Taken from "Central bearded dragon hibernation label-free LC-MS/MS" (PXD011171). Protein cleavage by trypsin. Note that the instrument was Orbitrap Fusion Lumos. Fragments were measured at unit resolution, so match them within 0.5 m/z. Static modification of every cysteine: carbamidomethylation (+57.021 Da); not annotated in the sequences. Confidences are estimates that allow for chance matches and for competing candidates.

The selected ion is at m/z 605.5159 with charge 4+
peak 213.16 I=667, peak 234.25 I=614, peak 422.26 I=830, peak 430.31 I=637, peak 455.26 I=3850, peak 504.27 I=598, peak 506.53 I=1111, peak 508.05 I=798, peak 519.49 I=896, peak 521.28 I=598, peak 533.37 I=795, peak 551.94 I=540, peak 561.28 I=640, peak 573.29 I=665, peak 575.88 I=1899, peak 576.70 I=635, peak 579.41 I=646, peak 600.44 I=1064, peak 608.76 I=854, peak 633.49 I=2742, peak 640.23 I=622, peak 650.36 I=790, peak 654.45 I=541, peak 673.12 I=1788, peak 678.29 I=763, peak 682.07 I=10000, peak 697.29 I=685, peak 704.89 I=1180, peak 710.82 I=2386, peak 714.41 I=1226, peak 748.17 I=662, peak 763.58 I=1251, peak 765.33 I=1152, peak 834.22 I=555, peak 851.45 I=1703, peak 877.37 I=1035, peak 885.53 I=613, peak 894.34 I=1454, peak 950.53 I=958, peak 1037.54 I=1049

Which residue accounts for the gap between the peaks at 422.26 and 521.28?
The spacing comes out at 99.02. That corresponds to valine (V), residue mass 99.07.

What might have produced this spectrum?
NFCVEDEYPDLSVHNNHMAK
P(correct): 99%

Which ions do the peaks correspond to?
  600.44 y5
  714.41 y6
  851.45 y7
  950.53 y8
  1037.54 y9
  519.49 y9++
  575.88 y10++
  633.49 y11++
  682.07 y12++
  455.26 y12+++
  763.58 y13++
  885.53 y15++
  422.26 b3
  521.28 b4
  650.36 b5
  765.33 b6
  894.34 b7
  697.29 y6-NH3
  673.12 y12-H2O++
  504.27 b4-NH3
  877.37 b7-NH3
  234.25 a2

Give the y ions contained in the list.
y5, y6, y7, y8, y9, y10, y11, y12, y13 and y15.

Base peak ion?
m/z 682.07 represents y12++, namely the last 12 residues (PDLSVHNNHMAK), charge 2+.

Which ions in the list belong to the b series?
b3, b4, b5, b6 and b7.

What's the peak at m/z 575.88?
That peak, m/z 575.88, is y10++: the last 10 residues (LSVHNNHMAK), charge 2+.